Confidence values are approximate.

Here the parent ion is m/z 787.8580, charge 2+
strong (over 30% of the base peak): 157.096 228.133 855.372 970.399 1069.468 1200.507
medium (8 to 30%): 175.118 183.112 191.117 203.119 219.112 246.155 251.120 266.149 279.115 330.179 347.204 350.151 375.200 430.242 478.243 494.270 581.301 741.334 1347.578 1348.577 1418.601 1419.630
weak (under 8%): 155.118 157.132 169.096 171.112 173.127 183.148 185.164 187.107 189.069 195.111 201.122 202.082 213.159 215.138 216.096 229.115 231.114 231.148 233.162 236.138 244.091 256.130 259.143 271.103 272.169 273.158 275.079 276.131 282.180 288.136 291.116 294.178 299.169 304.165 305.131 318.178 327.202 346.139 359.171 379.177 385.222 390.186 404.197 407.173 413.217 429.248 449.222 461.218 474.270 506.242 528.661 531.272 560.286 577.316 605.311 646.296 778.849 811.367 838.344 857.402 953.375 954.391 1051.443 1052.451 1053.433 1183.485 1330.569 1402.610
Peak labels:
175.118	y1 +R
246.155	y2 +A
347.204	y3 +T
741.334	y6 +C(+47.98)SR
855.372	y7 +N
970.399	y8 +D
1069.468	y9 +V
1200.507	y10 +M
1347.578	y11 +F
1418.601	y12 +A
157.096	b2 +GV
228.133	b3 +A
375.200	b4 +F
506.242	b5 +M
605.311	b6 +V
330.179	y3-NH3
838.344	y7-NH3
953.375	y8-NH3
1051.443	y9-H2O
1052.451	y9-NH3
1183.485	y10-NH3
577.316	a6
778.849	prec-H2O^2
171.112	int. VA
191.117	int. AF-CO
203.119	int. MV-CO
219.112	int. AF
231.114	int. MV
251.120	int. FM-CO
279.115	int. FM
318.178	int. VAF
350.151	int. AFM
449.222	int. VAFM
1348.577	y11 13C
Best candidate: GVAFMVDNC(+47.98)SRTAR
Confidence: high
Other possibilities: none found
Elemental formula: C62H103N21O23S2
Precursor mass error: +2.4 ppm
Bond coverage: 10 of 13
Precursor neutral mass: 1573.701 Da

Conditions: Peptides were produced with trypsin as the protease. Source instrument: Q Exactive.